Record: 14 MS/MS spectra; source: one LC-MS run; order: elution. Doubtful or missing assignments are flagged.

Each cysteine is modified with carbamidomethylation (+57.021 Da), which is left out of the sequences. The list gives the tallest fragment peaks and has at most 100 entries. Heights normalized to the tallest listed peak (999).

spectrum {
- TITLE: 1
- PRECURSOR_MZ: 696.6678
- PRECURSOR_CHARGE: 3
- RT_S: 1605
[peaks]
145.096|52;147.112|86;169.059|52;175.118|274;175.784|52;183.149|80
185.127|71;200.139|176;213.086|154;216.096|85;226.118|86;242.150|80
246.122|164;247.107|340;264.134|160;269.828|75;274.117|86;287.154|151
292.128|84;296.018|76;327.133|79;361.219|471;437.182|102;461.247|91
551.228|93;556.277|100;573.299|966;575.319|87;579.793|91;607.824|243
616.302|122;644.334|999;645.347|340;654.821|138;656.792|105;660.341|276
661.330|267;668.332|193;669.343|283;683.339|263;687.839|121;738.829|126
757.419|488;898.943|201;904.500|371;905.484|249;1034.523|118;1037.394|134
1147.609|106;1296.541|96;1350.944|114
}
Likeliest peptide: QYYNENQDKFIAPDSVR selected as M+1 - 98%
Chemical formula: C92H135N25O31
Matched intensity: 51%
Source protein: PPIC-type PPIASE domain protein (HMP0721_0640, E6MF57)
Matched peaks: 644.334 y6+ | 573.299 y5+ | 757.419 y7+ | 361.219 y3+ | 904.500 y8+ | 175.118 y1+ | 264.134 a2+ | 213.086 int. PD | 287.154 y5++ | 1037.394 b8-H2O+ | 1147.609 y10+ | 656.792 b10-H2O++ | 437.182 b3-H2O+ | 556.277 y5-NH3+ | 551.228 b4-H2O+ | 274.117 b2-H2O+ | 292.128 b2+ | 327.133 int. YY | 185.127 int. IA

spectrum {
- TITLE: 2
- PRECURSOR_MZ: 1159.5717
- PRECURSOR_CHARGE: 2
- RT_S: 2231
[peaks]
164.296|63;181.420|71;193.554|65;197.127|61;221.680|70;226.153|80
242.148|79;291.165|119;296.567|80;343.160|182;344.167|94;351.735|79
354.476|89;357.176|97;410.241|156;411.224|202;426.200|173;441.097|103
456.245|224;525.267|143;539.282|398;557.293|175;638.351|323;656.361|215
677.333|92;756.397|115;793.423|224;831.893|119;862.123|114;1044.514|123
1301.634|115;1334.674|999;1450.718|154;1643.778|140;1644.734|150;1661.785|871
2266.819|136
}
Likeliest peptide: AGVDLTVPDDPKNSDGLNFASGK selected as M+1 - 90%
Chemical formula: C99H157N27O37
Matched intensity: 62%
Source protein: Glucose-6-phosphate isomerase (pgi, E6ME30)
Matched peaks: 1334.674 y13+ | 1661.785 y16+ | 539.282 b6-H2O+ | 638.351 b7-H2O+ | 793.423 y8+ | 456.245 b5+ | 656.361 b7+ | 343.160 b4+ | 557.293 b6+ | 1644.734 y16-NH3+ | 1643.778 y16-H2O+ | 291.165 y3+ | 226.153 int. PK | 197.127 int. VP

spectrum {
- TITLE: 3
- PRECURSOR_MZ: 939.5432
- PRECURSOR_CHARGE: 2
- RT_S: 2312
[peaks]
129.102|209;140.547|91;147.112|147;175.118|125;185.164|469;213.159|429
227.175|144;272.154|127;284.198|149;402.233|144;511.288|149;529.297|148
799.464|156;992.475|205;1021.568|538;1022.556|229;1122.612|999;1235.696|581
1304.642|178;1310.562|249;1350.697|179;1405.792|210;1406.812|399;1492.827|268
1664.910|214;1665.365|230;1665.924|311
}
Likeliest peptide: VIATSGLLTGYAGGVEIKK selected as M+1 - 99%
Chemical formula: C85H145N21O26
Matched intensity: 68%
Source protein: Methylated-DNA--protein-cysteine methyltransferase (HMP0721_1878, E6MIP3)
Matched peaks: 1122.612 y11+ | 1235.696 y12+ | 1021.568 y10+ | 185.164 a2+ | 213.159 b2+ | 1665.924 y17+ M+1 | 1492.827 y15+ | 1664.910 y17+ | 1405.792 y14+ | 129.102 y1-H2O+ | 284.198 b3+ | 511.288 y10++ | 529.297 b6+ | 147.112 y1+ | 227.175 int. LL

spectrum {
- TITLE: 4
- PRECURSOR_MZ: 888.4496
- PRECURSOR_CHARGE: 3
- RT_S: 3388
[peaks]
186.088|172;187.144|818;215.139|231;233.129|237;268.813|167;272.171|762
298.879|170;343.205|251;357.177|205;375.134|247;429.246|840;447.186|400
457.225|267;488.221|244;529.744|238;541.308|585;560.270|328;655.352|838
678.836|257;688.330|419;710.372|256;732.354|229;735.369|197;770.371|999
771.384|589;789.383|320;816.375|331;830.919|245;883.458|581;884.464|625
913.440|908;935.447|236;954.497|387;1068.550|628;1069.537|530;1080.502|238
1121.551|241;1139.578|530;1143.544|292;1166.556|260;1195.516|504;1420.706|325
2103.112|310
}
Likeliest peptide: TIPYGEIQTYQDIANAIDNPTAPR selected as M+2 - 90%
Chemical formula: C117H181N31O40
Matched intensity: 54%
Source protein: Methylated-DNA--protein-cysteine methyltransferase (HMP0721_1878, E6MIP3)
Matched peaks: 770.371 y7+ | 655.352 y6+ | 187.144 a2+ | 272.171 y2+ | 1068.550 y10+ | 884.464 b8-H2O+ | 541.308 y5+ | 883.458 y8+ | 1139.578 y11+ | 688.330 int. PYGEIQ | 447.186 int. PYGE | 954.497 y9+ | 560.270 int. PYGEI | 1166.556 b10+ | 343.205 y3+ | 1121.551 y11-H2O+ | 935.447 y17-H2O++ | 215.139 b2+ | 357.177 int. QDI | 186.088 int. AN

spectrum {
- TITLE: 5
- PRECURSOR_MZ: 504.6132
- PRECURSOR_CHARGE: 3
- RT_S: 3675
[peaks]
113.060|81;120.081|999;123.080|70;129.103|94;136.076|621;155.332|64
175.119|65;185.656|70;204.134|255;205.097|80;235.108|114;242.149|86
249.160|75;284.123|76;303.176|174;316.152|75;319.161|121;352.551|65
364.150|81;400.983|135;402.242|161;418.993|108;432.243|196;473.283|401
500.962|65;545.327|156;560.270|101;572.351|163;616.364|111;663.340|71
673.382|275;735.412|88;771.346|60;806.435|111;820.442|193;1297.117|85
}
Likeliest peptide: YLSDLLAYVAVGAR selected as M+1 - 90%
Chemical formula: C70H111N17O20
Matched intensity: 32%
Source protein: Phospho-2-dehydro-3-deoxyheptonate aldolase (HMP0721_0994, E6MG61)
Matched peaks: 136.076 imm Y | 473.283 y5+ | 303.176 y3+ | 572.351 y6+ | 402.242 y4+ | 735.412 y7+ | 316.152 int. LSD | 249.160 a2+ | 175.119 y1+

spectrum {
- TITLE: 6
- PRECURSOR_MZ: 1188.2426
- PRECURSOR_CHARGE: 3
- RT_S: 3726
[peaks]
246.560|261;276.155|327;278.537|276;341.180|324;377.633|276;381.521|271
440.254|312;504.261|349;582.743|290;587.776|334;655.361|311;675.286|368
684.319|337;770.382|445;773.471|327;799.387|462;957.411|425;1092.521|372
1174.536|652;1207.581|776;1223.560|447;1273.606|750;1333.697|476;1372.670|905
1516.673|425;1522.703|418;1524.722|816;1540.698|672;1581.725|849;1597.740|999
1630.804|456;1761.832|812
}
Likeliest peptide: AKGGVLECETEVVSGLTAYGP(ox)GYIDESMKDLEK selected as M+1 - 80%; or AKGGVLECETEVVSGLTAYGPGYIDESM(ox)KDLEK selected as M+1 - 10%
The peaks do not settle the modification site.
Source protein: Formate acetyltransferase (pflB, E6MHQ6)
Matched peaks (top candidate): 1597.740 y14+ | 1372.670 b13+ | 1207.581 y10+ | 1273.606 b12+ | 1540.698 y13+ | 1174.536 b11+ | 1522.703 y13-H2O+ | 504.261 y4+ | 587.776 b11++ | 276.155 y2+

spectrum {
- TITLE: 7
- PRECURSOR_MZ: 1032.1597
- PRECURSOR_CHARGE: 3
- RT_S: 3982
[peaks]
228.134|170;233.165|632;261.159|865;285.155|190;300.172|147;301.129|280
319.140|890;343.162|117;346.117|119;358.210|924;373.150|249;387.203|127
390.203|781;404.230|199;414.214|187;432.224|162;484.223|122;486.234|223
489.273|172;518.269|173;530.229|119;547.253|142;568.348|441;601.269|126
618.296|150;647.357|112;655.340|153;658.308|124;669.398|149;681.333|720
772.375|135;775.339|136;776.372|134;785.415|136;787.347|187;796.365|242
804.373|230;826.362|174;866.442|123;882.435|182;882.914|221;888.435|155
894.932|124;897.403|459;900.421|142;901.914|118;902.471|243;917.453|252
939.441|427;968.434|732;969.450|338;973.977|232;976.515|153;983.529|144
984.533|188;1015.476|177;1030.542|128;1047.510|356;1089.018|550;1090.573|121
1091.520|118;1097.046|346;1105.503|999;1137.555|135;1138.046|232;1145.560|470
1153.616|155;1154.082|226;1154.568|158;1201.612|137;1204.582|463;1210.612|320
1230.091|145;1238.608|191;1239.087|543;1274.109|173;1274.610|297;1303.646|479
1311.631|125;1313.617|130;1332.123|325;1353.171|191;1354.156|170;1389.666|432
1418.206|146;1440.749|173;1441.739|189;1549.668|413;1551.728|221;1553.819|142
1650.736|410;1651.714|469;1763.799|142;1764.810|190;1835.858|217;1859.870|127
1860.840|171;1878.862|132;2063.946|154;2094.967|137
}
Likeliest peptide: FGNIDAWLLWNLTCGQVHATDYSNAAR selected as M+1 - 99%
Chemical formula: C138H201N39O41S
Matched intensity: 51%
Source protein: glycerol kinase (glpK, E6MG55)
Matched peaks: 1105.503 y10+ | 319.140 b3+ | 968.434 y9+ | 681.333 y6+ | 1089.018 y19++ | 1145.560 y20++ | 1204.582 y11+ | 897.403 y8+ | 1389.666 y13+ | 939.441 y17++ | 1549.668 y14+ | 1650.736 y15+ | 1332.123 b23++ | 1274.610 y22++ M+1 | 301.129 b3-H2O+ | 917.453 b8+ | 373.150 int. DAW | 796.365 y7+ | 804.373 b7+ | 486.234 int. IDAW | 404.230 a4+ | 1238.608 y21++ | 1764.810 y16+ M+1 | 285.155 int. GNI | 787.347 b7-NH3+ | 414.214 b4-H2O+ | 1274.109 y22++ | 518.269 y5+ | 1860.840 y17-NH3+ | 228.134 int. NI | 432.224 b4+ | 2063.946 y18+ | 618.296 b6+ | 300.172 y3-NH3+ | 1230.091 y21-NH3++ | 547.253 b5+ | 1763.799 y16+ | 900.421 b8-NH3+ | 775.339 y14++ | 776.372 a7+ | 1313.617 b11-NH3+ | 1030.542 b9+ | 1859.870 y17-H2O+ | 601.269 b6-NH3+ | 658.308 y12-NH3++ | 530.229 b5-NH3+ | 346.117 int. CGQ | 343.162 int. NID

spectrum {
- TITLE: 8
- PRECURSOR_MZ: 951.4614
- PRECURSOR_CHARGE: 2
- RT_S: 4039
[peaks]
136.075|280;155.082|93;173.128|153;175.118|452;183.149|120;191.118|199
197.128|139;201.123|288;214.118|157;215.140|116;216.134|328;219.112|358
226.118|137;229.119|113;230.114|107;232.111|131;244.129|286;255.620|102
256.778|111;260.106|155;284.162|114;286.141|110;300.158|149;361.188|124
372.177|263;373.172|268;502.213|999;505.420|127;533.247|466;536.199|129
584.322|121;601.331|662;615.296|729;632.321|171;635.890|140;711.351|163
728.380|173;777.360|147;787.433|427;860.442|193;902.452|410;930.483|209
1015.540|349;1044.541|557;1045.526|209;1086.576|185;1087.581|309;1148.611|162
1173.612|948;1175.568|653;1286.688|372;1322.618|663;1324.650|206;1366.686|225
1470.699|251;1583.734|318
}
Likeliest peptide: AFVNFFMNANLVGWDR selected as M+1 - 98%
Chemical formula: C89H125N23O22S
Matched intensity: 33%
Source protein: Radical SAM domain protein (HMP0721_1723, E6MI18)
Matched peaks: 615.296 y5-NH3+ | 1322.618 y11+ | 1175.568 y10+ | 1044.541 y9+ | 533.247 y4+ | 175.118 y1+ | 219.112 b2+ | 1583.734 y13+ | 930.483 y8+ | 191.118 a2+ | 728.380 y6-NH3+ | 632.321 y5+ | 361.188 int. FVN

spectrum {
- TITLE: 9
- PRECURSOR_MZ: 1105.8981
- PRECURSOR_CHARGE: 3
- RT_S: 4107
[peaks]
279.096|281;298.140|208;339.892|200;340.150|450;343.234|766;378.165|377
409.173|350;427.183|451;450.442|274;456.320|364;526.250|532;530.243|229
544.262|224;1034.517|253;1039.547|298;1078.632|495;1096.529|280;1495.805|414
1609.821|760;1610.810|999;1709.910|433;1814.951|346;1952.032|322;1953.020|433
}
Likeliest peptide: ELDSVLDYVNTLNEVDTTDVAATEHILPVK selected as M+2 - 55%
Matched peaks: 343.234 y3+ | 1609.821 y15+ | 526.250 b5-H2O+ | 1078.632 y10+ | 427.183 b4-H2O+ | 340.150 b3-H2O+ | 1953.020 y18+ M+1 | 378.165 int. DYV | 456.320 y4+ | 1952.032 y18+ | 279.096 int. DY | 1034.517 b9+ | 544.262 b5+

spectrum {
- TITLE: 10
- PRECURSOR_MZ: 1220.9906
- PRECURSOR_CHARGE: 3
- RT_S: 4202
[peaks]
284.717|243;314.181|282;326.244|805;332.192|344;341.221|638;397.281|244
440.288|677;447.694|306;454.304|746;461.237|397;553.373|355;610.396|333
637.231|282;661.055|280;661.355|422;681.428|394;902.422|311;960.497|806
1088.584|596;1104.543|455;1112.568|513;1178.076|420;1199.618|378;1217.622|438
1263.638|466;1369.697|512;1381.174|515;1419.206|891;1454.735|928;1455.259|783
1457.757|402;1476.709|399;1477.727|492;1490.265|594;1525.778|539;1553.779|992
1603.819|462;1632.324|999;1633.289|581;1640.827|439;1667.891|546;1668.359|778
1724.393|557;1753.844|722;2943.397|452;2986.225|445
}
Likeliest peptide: IVLAGVGAAAVTAEKAEQ(deam)LINYCVEKGEITVEQGK selected as M+1 - 70%; or IVLAGVGAAAVTAEKAEQLIN(deam)YCVEKGEITVEQGK selected as M+1 - 20%
Source protein: Poly(Hydroxyalkanoate) granule-associated protein (HMP0721_1877, E6MIP2)
Matched peaks (top candidate): 1632.324 y31++ | 1454.735 y26++ | 1419.206 y25++ | 960.497 y9+ | 326.244 b3+ | 454.304 b5+ | 1753.844 y15+ | 341.221 int. LIN | 1088.584 y10+ | 1490.265 y27++ | 1724.393 y33++ | 1525.778 y28++ | 1369.697 y24++ | 1603.819 y30++ | 1217.622 y11+ | 661.355 y6+ | 1476.709 y13+ | 461.237 y4+ | 681.428 b8+ | 1199.618 y11-H2O+ | 553.373 b6+ | 332.192 y3+ | 610.396 b7+ | 314.181 y3-H2O+ | 397.281 b4+

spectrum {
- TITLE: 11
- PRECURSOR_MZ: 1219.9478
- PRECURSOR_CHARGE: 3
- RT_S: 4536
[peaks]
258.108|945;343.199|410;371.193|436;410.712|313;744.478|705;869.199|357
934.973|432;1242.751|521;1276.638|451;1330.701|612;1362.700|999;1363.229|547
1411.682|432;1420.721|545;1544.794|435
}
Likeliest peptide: ADAIQATFDPCAVEM(ox)EGAAVAHAATLNAVPFLIVR selected as M+2 - 45%; or ADAIQATFDPCAVEMEGAAVAH(ox)AATLNAVPFLIVR selected as M+2 - 5%
The peaks do not settle the modification site.
Matched peaks (top candidate): 258.108 b3+ | 744.478 y6+ | 1242.751 y11+ | 371.193 b4+ | 343.199 a4+

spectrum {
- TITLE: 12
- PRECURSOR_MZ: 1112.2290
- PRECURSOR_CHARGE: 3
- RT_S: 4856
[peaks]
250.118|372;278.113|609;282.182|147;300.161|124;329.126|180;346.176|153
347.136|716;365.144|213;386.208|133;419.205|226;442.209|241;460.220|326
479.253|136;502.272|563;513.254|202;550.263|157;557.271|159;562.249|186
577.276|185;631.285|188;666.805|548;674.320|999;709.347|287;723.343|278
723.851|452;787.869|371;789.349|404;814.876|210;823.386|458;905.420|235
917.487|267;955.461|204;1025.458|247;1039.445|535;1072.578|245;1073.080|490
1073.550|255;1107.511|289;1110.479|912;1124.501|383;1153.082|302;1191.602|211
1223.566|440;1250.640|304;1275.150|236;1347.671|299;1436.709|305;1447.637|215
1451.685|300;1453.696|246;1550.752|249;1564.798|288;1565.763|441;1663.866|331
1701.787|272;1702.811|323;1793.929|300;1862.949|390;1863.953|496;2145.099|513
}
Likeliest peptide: NYSLYGFALCPAIAQ(deam)VQSVFWEEEKALAK selected as M+1 - 50%; or NYSLYGFALCPAIAQVQSVFWEEEKALAK selected as M+2 - 35%
Deamidation and a 13C precursor both add about 1 Da.
Source protein: NAD/NADP octopine/nopaline dehydrogenase, alpha-helical domain protein (HMP0721_1931, E6MIU6)
Matched peaks (top candidate): 347.136 b3-H2O+ | 278.113 b2+ | 2145.099 y19+ | 1863.953 y16+ | 1073.080 y19++ | 250.118 a2+ | 1663.866 y14+ | 460.220 b4-H2O+ | 1250.640 y10+ | 1153.082 y20++ | 1564.798 y13+ | 917.487 y8+ | 1453.696 b13-NH3+ | 442.209 int. ALCP | 365.144 b3+ | 329.126 int. CPA | 282.182 int. PAI

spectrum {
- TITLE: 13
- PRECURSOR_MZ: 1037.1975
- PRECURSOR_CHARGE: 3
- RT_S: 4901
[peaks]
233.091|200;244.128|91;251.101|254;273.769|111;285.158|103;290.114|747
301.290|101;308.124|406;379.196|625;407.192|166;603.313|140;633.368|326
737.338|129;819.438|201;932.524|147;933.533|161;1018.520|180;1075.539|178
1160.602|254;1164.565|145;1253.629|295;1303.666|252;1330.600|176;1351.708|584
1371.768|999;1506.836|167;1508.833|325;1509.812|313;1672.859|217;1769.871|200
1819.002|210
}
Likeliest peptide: YSGVPVWN(deam)GLTDFYHPTQILADMLTIR selected as M+1 - 85%
Chemical formula: C144H214N34O41S
Matched intensity: 70%
Source protein: Ornithine carbamoyltransferase (argF, E6MEL9)
Matched peaks: 1371.768 y12+ | 290.114 b3-H2O+ | 379.196 a4+ | 1351.708 y23++ | 308.124 b3+ | 633.368 y5+ | 1508.833 y13+ | 1253.629 y21++ | 251.101 b2+ | 1160.602 y20++ | 819.438 y7+ | 233.091 b2-H2O+ | 407.192 b4+ | 933.533 y8+ M+1 | 932.524 y8+ | 603.313 b6+ | 244.128 int. SGV

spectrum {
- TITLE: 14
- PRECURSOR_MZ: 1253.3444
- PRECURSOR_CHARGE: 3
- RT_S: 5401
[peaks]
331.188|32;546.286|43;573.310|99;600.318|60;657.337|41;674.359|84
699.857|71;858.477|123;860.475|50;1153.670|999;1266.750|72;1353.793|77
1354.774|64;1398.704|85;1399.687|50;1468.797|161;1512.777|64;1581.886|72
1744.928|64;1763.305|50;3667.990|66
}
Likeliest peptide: VGVCLATSGPGATNLITGIASAYLDSIPVVAITGQVNR selected as M+2 - 85%
Chemical formula: C164H275N45O53S
Matched intensity: 77%
Source protein: Acetolactate synthase (ilvB, E6MJA5)
Matched peaks: 1153.670 y11+ | 1468.797 y14+ | 858.477 y8+ | 573.310 y5+ | 1398.704 b15+ | 674.359 y6+ | 1353.793 y13+ | 1581.886 y15+ | 1266.750 y12+ | 600.318 b6+ | 657.337 y6-NH3+

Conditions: Species listed for the study: Anaerostipes caccae and Pseudoramibacter alactolyticus. Conditions of this sample: material: cells; time: mid-exponential phase. Protein digestion was performed with trypsin. Acquisition: HCD on Q Exactive.